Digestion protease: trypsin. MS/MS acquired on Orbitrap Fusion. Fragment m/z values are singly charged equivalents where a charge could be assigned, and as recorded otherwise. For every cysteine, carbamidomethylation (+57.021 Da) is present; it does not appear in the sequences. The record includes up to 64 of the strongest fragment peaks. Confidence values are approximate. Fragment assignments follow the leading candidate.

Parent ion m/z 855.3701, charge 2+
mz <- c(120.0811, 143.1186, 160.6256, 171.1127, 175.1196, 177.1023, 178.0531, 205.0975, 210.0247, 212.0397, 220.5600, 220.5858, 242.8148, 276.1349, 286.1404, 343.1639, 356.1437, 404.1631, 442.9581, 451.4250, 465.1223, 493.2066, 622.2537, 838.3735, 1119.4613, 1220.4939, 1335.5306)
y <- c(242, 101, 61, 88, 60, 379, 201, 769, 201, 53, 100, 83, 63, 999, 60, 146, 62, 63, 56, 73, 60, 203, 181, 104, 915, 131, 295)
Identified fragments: {"y4": 493.2066, "y5": 622.2537, "y10": 1119.4613, "y11": 1220.4939, "y12": 1335.5306, "b2": 205.0975, "b3": 276.1349, "y3-H2O": 404.1631, "a2": 177.1023, "internal AV-CO": 143.1186, "internal AV": 171.1127, "internal AVD": 286.1404, "internal AAEA": 343.1639, "internal PEE": 356.1437, "immonium F": 120.0811}
Call: GFAVDTPEEAAEACDK
Match probability: 0.90
Calculated mass: 1708.7250 Da
Mass error: +0.4 ppm
Matched intensity: 81%
Cleavages seen: 7 of 15